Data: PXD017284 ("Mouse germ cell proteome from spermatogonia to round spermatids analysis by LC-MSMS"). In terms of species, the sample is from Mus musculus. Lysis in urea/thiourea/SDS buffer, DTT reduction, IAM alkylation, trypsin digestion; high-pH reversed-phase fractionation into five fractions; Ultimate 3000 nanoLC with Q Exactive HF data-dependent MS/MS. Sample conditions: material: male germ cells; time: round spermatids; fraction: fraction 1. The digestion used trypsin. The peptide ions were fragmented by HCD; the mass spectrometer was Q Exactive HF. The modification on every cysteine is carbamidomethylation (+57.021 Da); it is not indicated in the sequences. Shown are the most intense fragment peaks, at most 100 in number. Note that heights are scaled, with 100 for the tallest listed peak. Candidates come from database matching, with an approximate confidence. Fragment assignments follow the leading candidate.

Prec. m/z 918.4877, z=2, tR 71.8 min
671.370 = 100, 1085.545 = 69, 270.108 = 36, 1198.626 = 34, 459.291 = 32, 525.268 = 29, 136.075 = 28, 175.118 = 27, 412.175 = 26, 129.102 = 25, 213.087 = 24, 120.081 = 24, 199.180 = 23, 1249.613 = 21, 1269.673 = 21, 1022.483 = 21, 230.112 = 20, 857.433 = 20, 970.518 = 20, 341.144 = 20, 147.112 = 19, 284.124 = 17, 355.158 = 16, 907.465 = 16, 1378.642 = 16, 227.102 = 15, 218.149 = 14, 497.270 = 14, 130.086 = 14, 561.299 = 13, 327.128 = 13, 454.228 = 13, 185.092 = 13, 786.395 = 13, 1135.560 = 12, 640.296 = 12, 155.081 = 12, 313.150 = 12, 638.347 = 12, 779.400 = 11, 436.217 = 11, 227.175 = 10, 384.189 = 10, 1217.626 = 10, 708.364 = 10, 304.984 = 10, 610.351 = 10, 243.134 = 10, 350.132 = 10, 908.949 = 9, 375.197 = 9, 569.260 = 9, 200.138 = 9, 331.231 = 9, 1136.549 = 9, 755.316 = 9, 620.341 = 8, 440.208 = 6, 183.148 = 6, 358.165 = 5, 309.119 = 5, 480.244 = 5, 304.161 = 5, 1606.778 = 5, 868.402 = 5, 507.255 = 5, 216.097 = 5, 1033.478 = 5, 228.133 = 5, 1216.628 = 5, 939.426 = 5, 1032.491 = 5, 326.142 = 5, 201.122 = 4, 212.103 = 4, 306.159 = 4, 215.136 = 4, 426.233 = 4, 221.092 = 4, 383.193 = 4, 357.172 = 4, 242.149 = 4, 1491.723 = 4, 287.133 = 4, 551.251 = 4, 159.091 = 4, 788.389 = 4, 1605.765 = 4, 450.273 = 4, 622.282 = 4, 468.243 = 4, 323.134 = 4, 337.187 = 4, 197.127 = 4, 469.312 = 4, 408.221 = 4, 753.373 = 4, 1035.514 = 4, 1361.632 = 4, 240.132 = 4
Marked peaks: 147.112 is y1 +K, 218.149 is y2 +A, 331.231 is y3 +L, 459.291 is y5 +GA, 671.370 is y7 +PD, 786.395 is y8 +D, 857.433 is y9 +A, 970.518 is y10 +L, 1085.545 is y11 +N[Deamidated], 1198.626 is y12 +I, 1269.673 is y13 +A, 227.175 is b2 +LL, 638.347 is b7, 129.102 is y1-H2O, 130.086 is y1-NH3, 200.138 is y2-H2O, 201.122 is y2-NH3, 620.341 is b7-H2O, 199.180 is a2, 610.351 is a7, 242.149 is internal-GAL, 270.108 is internal-GPD, 284.124 is internal-PDA, 341.144 is internal-GPDA, 355.158 is internal-PDAA, 383.193 is internal-LGPD, 454.228 is internal-PDGAL, 468.243 is internal-PDAAI, 525.268 is internal-PDGALA
Call: LLGPDAAIN[Deamidated]LADPDGALAK
Certainty: secure
Elemental formula: C81H134N20O28 | Monoisotopic mass: 1834.9676 Da | Precursor error: -3.7 ppm | Measured neutral mass: 1834.961 Da | Order not shown by the fragments: G3-A6, P13-D14, G15-A16